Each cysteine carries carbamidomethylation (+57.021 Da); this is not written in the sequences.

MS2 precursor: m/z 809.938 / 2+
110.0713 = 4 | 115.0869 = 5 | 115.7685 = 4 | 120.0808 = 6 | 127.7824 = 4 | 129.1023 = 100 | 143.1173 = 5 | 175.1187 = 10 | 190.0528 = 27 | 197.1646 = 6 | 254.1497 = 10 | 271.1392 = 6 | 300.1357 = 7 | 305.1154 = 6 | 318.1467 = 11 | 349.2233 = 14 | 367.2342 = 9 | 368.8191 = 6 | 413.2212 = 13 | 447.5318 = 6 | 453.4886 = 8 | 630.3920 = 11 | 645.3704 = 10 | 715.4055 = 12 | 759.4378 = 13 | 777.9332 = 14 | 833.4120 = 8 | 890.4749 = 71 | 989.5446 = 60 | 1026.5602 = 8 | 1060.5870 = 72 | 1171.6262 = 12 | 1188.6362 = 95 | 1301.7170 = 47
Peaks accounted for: 1188.6362 y10, 1060.5870 y9, 890.4749 y7, 989.5446 y8, 1301.7170 y11, 190.0528 b1, 777.9332 prec-CH4SO^2+, 413.2212 b3-H2O, 759.4378 y6, 715.4055 y12^2+, 318.1467 b2, 630.3920 y5, 175.1187 y1, 254.1497 b2-CH4SO, 367.2342 b3-CH4SO, 300.1357 b2-H2O
Matches:
- (+42.01)-M(+15.99)KLQAVMETLLQR: very high, 99%
Elemental formula: C69H123N19O21S2 | Bond coverage: 9 of 12 | Source protein: AT-rich interactive domain-containing protein 3A (ARID3A, Q99856) | Neutral mass: 1617.861 Da | Order not fixed by the main ion series: T9-Q12

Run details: The sample material stems from Homo sapiens. The proteins were cleaved with trypsin. Fragmentation = HCD.